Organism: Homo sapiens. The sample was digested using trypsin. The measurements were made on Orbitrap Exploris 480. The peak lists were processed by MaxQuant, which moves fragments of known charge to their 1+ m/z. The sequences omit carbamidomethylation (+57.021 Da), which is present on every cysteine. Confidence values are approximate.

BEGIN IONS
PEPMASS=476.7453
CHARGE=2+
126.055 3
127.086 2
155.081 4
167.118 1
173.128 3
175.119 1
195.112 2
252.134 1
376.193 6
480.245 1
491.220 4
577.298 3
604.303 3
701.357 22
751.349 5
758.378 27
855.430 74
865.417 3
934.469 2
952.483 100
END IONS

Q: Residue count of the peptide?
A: 9 amino acid residues.

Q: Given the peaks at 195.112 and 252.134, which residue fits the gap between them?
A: A residue mass of 57.021, that of glycine (G), matches the observed gap of 57.022.

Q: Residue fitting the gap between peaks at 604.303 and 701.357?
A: gap=97.054; residue=proline (P); residue mass=97.053

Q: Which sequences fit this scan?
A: PPGPIDNSR - very high

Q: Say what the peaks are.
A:
127.09: internal-PG-CO
155.08: internal-PG
167.12: a2
175.12: y1
195.11: b2
252.13: b3
376.19: y3
480.25: internal-PGPID
491.22: y4
577.30: b6
604.30: y5
701.36: y6
758.38: y7
855.43: y8
952.48: parent